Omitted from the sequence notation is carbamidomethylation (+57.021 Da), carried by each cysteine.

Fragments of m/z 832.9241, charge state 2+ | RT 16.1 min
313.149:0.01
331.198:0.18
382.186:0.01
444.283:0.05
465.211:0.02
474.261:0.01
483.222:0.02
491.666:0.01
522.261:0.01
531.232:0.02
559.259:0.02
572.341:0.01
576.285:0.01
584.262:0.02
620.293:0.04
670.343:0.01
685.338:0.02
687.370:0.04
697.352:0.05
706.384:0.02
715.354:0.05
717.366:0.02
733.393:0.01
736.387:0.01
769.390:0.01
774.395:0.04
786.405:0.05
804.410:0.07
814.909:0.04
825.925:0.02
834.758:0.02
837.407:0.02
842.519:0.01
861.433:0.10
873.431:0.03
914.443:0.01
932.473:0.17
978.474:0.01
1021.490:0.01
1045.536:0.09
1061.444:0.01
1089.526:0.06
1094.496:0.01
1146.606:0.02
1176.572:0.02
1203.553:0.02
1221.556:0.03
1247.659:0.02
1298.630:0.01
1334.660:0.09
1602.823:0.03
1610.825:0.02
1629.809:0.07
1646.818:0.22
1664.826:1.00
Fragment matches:
331.20  y3 +PSK
444.28  y4 +I
572.34  y6 +GA
687.37  y7 +D
774.40  y8 +S
861.43  y9 +S
932.47  y10 +A
1045.54  y11 +L
1146.61  y12 +T
1247.66  y13 +T
620.29  b7
804.41  b9 +LA
978.47  b11 +SS
1221.56  b14 +DGA
1334.66  b15 +I
670.34  y7-17
914.44  y10-18
313.15  b4-18
715.35  b8-18
786.41  b9-18
873.43  b10-18
1203.55  b14-18
Best candidate: TGTASTTLASSDGAIPSK - 99%
Chemical formula: C68H117N19O29
Calculated monoisotopic mass: 1663.8265 Da
Intensity explained: 38%
Bonds covered: 10 of 17
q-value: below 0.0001
Precursor neutral mass: 1663.834 Da

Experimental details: Taxon: Phytophthora nicotianae. The sample: material: zoospore flagella membrane fraction; time: zoospore stage; medium: V8 liquid medium, then 2% water agar for 7 days, zoospores released in water; extract: membrane-enriched (Mem-PER), SDS-PAGE gel band in-gel tryptic digest. Protease for the digest: trypsin. Acquisition was done on timsTOF Pro.